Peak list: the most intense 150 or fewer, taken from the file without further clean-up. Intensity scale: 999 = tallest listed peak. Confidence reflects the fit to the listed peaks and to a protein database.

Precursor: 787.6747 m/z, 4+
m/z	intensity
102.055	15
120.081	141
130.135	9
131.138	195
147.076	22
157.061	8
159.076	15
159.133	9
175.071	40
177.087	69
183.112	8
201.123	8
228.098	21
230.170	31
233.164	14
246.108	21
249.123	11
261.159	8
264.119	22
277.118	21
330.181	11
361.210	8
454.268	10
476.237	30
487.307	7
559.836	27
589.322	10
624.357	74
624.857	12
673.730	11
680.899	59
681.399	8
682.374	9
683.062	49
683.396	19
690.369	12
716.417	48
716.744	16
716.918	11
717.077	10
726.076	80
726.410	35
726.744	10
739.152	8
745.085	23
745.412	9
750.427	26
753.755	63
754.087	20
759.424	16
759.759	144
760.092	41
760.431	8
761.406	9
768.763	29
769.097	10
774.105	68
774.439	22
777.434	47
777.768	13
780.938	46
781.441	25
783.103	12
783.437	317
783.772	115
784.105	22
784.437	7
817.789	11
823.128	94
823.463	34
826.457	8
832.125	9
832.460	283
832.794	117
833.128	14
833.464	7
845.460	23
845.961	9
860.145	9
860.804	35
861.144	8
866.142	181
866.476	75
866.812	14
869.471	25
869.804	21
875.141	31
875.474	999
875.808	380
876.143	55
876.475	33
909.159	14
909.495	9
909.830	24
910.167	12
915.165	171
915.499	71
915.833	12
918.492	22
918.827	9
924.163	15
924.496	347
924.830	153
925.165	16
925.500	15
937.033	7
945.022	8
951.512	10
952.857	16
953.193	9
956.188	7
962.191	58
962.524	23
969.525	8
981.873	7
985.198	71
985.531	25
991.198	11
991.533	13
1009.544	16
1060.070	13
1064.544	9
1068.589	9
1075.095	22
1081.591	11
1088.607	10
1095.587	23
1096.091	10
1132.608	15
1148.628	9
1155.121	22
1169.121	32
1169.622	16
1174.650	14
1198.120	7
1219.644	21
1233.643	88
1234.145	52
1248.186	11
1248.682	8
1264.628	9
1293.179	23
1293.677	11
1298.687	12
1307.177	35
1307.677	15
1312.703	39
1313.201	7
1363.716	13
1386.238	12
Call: [+229.1629]-MDLTAK[+229.1629]ELAEEK[+229.1629]ETAFEFLSSA
Reliability: confident
Alternative assignments: none
Mods: a TMT 6/10/11-plex tag on the N-terminus, a TMT 6/10/11-plex tag on K6 and a TMT 6/10/11-plex tag on K12
Molecular formula: C132[13C]12H230N27[15N]3O45S
Theoretical neutral mass: 3146.6666 Da
Intensity explained: 69%
Bonds covered: 20 of 21
Protein: Malate dehydrogenase, cytoplasmic (MDH1, Q7YRU4)
Residues: 313-334
Precursor neutral mass: 3146.670 Da
Residues whose order the peaks leave open: S21-A22
Assigned peaks: 875.474: b17^3, 875.808: b17^3+i, 924.496: b18^3, 783.437: b15^3, 832.460: b16^3, 131.138: tag reporter, 924.830: b18^3+i, 759.759: b14^3, 120.081: F immonium, 832.794: b16^3+i, 783.772: b15^3+i, 726.076: b13^3, 624.357: b7^2, 177.087: y2, 680.899: b8^2, 962.191: b19^3, 876.143: b17^3+2i, 683.062: b12^3, 716.417: b9^2, 780.938: b10^2, 760.092: b14^3+i, 175.071: SS internal, 1312.703: b17^2, 726.410: b13^3+i, 876.475: b17^3+3i, 230.170: tag ion, 476.237: b2, 559.836: b6^2, 781.441: b10^2+i, 962.524: b19^3+i, 845.460: b11^2, 784.105: b15^3+2i, 264.119: y3, 147.076: SS-CO internal, 277.118: FE internal, 246.108: y3-H2O, 683.396: b12^3+i, 925.165: b18^3+2i, 102.055: E immonium, 925.500: b18^3+3i, 159.076: y2-H2O, 1174.650: b15^2, 233.164: FL-CO internal, 833.128: b16^3+2i, 991.533: b20^3+i, 690.369: b4, 624.857: b7^2+i, 1386.238: b18^2, 1248.186: b16^2, 991.198: b20^3, 716.918: b9^2+i, 249.123: FE-CO internal, 1088.607: b13^2, 589.322: b3, 726.744: b13^3+2i, 130.135: tag reporter, 761.406: b5, 845.961: b11^2+i, 681.399: b8^2+i, 201.123: LS internal, 1248.682: b16^2+i, 760.431: b14^3+2i, 361.210: b1, 157.061: SS-H2O internal, 261.159: FL internal, 183.112: LS-H2O internal, 487.307: K[+229.1629]E internal, 784.437: b15^3+3i, 1313.201: b17^2+i, 833.464: b16^3+3i

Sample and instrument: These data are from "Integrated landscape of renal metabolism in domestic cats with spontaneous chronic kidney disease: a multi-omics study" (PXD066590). The sample derives from Felis catus. Experimental condition: material: kidney medulla. Protease for the digest: trypsin. Acquisition was done on Orbitrap Fusion Lumos.